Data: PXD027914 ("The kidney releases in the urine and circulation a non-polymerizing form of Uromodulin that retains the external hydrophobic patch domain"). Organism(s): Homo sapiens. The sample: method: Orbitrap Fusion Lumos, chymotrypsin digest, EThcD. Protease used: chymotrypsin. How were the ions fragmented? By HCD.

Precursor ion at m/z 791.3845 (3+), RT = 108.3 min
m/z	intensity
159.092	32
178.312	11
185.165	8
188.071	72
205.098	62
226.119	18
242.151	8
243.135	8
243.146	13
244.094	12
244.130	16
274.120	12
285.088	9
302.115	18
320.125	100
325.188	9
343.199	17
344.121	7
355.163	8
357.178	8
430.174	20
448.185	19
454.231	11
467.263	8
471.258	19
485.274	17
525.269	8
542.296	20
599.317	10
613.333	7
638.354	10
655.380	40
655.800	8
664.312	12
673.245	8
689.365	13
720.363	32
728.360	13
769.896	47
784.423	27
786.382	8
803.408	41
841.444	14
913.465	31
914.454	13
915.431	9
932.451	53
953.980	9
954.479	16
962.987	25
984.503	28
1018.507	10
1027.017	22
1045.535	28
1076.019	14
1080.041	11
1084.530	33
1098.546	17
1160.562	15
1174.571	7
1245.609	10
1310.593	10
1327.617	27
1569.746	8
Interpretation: DKVQALEEANNDLENKIQDW (almost certain, 99%)
Molecular formula: C101H158N28O38; Precursor mass error: +1.0 ppm; Share of listed intensity explained: 76%; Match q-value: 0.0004; Observed mass: 2371.132 Da
Fragment assignments:
- y1, 205.098
- y2, 320.125
- y3, 448.185
- y5, 689.365
- y6, 803.408
- y7, 932.451
- y8, 1045.535
- y9, 1160.562
- b2, 244.130
- b3, 343.199
- b4, 471.258
- b5, 542.296
- b6, 655.380
- b7, 784.423
- b8, 913.465
- b9, 984.503
- b10, 1098.546
- b12, 1327.617
- b12^2+, 664.312
- b14, 1569.746
- b17^2+, 962.987
- b18^2+, 1027.017
- b19^2+, 1084.530
- y2-H2O, 302.115
- y3-H2O, 430.174
- y6-NH3, 786.382
- y7-NH3, 915.431
- b2-H2O, 226.119
- b3-H2O, 325.188
- b4-NH3, 454.231
- b5-NH3, 525.269
- b6-NH3, 638.354
- b12-NH3, 1310.593
- b12-NH3^2+, 655.800
- b17-H2O^2+, 953.980
- b17-NH3^2+, 954.479
- b18-NH3^2+, 1018.507
- b19-NH3^2+, 1076.019
- internal-IQ, 242.151
- internal-LE, 243.135
- internal-NK, 243.146
- internal-EN, 244.094
- internal-NND, 344.121
- internal-LEN, 357.178
- internal-LENK, 485.274
- immonium W, 159.092